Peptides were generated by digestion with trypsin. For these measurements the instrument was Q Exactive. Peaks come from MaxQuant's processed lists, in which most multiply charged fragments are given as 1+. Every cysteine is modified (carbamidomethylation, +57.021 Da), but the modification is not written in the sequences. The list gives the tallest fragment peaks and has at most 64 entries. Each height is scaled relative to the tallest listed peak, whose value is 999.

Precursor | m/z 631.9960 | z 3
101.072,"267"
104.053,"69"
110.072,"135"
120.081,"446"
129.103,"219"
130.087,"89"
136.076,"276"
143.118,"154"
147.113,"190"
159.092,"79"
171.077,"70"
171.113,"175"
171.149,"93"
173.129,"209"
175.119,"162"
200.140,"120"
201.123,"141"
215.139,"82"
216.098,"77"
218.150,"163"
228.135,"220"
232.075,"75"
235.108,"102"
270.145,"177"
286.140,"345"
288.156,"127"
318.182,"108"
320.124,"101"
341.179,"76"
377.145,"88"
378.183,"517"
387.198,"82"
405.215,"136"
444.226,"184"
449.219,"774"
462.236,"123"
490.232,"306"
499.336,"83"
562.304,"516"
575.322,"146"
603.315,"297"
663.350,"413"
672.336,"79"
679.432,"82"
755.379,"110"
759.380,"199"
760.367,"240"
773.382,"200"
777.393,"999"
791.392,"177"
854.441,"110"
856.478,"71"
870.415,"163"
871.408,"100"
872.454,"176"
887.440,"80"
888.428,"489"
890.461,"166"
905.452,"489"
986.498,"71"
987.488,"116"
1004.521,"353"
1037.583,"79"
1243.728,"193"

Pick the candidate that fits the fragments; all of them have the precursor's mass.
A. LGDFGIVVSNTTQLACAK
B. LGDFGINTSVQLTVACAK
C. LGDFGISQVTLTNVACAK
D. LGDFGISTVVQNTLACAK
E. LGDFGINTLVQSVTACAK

Result: D, LGDFGISTVVQNTLACAK. b and y ions matched to peaks: 10 for A, 11 for B, 8 for C, 15 for D and 8 for E.

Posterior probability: 0.99
Marked peaks: 101.072 imm. Q, 120.081 imm. F, 129.103 y1-18, 130.087 y1-17, 143.118 a2, 147.113 y1, 171.113 b2, 200.140 y2-18, 201.123 y2-17, 215.139 TL internal, 216.098 NT internal, 218.150 y2, 228.135 VQ internal, 232.075 AC internal, 270.145 STV-18 internal, 286.140 b3, 288.156 STV internal, 318.182 FGI internal, 320.124 GDF internal, 377.145 GDFG internal, 378.183 y3, 405.215 FGIS internal, 444.226 y8-18^2, 449.219 y4, 462.236 a5, 490.232 b5, 562.304 y5, 575.322 a6, 603.315 b6, 663.350 y6, 672.336 b7-18, 759.380 y7-18, 760.367 y7-17, 773.382 b8-18, 777.393 y7, 791.392 b8, 872.454 b9-18, 887.440 y8-18, 888.428 y8-17, 890.461 b9, 905.452 y8, 987.488 y9-17, 1004.521 y9